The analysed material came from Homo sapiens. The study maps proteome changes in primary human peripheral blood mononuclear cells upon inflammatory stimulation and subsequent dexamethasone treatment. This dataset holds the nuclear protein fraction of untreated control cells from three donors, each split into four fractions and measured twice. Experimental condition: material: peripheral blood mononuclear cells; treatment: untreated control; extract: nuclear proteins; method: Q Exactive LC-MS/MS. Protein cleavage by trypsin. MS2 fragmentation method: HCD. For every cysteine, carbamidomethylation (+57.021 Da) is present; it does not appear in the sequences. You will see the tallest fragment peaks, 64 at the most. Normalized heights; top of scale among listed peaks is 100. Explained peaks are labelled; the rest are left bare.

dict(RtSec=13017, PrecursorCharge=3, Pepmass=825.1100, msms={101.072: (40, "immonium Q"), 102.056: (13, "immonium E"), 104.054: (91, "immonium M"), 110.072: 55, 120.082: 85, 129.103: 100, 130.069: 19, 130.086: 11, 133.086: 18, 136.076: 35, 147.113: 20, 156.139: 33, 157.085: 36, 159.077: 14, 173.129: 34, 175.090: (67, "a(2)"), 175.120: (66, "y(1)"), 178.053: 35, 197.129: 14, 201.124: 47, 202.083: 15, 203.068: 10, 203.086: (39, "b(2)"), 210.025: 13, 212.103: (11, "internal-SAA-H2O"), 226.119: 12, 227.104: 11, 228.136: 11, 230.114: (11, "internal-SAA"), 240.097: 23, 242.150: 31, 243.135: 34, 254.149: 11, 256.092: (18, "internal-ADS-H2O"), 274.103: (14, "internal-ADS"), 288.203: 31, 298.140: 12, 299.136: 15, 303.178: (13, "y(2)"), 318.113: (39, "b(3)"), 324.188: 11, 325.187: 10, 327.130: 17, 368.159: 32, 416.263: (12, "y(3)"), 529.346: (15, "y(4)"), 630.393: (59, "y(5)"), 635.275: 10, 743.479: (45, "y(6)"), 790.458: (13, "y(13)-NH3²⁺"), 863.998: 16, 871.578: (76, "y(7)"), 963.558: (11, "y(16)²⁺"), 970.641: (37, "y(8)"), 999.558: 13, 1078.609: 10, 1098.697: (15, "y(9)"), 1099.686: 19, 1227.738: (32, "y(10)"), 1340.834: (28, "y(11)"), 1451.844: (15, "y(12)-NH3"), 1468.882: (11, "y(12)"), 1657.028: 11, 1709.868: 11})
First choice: MADSAASLEQQLEQVKLTLLQR isolated at M+1 [0.90]
Modified residues: none
Formula: C105H182N30O36S
Theoretical neutral mass: 2471.3054 Da
Source protein: Golgin subfamily A member 3 (GOLGA3, Q08378)
Residues: 687-708
Measured neutral mass: 2472.308 Da (M+1 peak)
Residues the ladder does not order: M1-A2, S4-A6, S7-Q10